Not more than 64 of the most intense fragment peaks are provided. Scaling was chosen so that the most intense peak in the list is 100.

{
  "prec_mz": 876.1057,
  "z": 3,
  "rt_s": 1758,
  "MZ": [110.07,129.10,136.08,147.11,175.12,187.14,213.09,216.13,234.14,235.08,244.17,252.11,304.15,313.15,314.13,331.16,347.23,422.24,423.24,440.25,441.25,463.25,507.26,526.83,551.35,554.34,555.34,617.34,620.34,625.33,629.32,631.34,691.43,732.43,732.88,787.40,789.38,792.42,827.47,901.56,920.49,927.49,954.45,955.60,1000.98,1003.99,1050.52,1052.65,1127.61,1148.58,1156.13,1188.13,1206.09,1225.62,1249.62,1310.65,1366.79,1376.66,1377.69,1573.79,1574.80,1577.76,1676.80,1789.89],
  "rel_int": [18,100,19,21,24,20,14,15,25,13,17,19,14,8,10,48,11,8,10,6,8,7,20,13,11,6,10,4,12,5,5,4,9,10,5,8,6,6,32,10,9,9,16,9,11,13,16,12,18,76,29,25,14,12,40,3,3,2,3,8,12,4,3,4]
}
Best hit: KSDPVVSYRETVSEESNVLC(+57.02)LSK, 0.99
Calculated mass: 2625.2956 Da
Intensity explained: 48%
Backbone bonds with an ion: 11 of 22
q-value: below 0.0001
Protein's organism: Homo sapiens
Residues whose order the peaks leave open: K1-S2, P4-V5, S7-E15, S16-N17
Explained peaks: 129.10 y(1)-H2O+, 136.08 immonium Y, 147.11 y(1)+, 213.09 internal DP, 216.13 b(2)+, 234.14 y(2)+, 313.15 b(3)-H2O+, 314.13 b(3)-NH3+, 331.16 b(3)+, 347.23 y(3)+, 507.26 y(4)+, 620.34 y(5)+, 920.49 y(8)+, 954.45 b(17)++, 1000.98 y(17)++, 1003.99 b(18)++, 1050.52 y(18)++, 1148.58 y(20)++, 1206.09 y(21)++

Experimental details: Derived from Homo sapiens. Cleaved with trypsin. Fragmentation: HCD.